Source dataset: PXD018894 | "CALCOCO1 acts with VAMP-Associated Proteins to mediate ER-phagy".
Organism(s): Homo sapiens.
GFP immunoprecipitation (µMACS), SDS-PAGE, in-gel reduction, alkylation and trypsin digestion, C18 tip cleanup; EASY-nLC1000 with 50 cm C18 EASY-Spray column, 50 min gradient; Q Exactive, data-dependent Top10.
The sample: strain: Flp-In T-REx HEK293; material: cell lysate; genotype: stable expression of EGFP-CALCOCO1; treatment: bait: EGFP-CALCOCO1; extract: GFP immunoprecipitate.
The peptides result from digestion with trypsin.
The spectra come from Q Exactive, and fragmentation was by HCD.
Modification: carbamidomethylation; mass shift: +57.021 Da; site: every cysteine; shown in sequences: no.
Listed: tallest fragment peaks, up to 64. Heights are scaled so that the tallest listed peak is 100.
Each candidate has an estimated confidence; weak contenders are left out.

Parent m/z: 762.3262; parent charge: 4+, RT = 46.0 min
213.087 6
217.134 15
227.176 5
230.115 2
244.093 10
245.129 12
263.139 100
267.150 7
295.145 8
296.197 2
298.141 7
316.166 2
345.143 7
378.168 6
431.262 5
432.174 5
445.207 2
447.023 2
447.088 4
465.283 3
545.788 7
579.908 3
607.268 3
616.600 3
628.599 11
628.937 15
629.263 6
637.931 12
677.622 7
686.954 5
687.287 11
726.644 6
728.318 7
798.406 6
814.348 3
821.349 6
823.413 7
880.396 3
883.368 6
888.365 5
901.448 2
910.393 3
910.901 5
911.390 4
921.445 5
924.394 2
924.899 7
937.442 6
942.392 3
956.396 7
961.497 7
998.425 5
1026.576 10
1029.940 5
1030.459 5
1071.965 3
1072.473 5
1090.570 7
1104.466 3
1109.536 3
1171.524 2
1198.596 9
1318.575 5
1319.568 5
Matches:
* FPAESDKDALEDHM[+15.9949]DGHFFFSTQDPF	85%
Elemental formula: C137H184N32O46S | Calculated monoisotopic mass: 3045.2763 Da | Error: -0.2 ppm | Share of listed intensity explained: 56% | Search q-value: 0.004 | Protein: Calcium-binding and coiled-coil domain-containing protein 1 (CALCOCO1, Q9P1Z2) | Location: 663-688 | Specificity: one end was not made by the enzyme
Fragment assignments:
213.087  int. DP
217.134  a2
230.115  int. TQ
244.093  int. QD
245.129  b2
263.139  y2
267.150  int. FF-CO
295.145  int. FF
298.141  int. PAE
316.166  b3
345.143  int. TQD
378.168  y3
432.174  int. STQD
445.207  b4
607.268  y5
629.263  b6-H2O
637.931  b17^3
686.954  b18^3
687.287  b18^3 iso1
728.318  b13^2
956.396  b17^2
1029.940  b18^2
1318.575  b12
1319.568  b12 iso1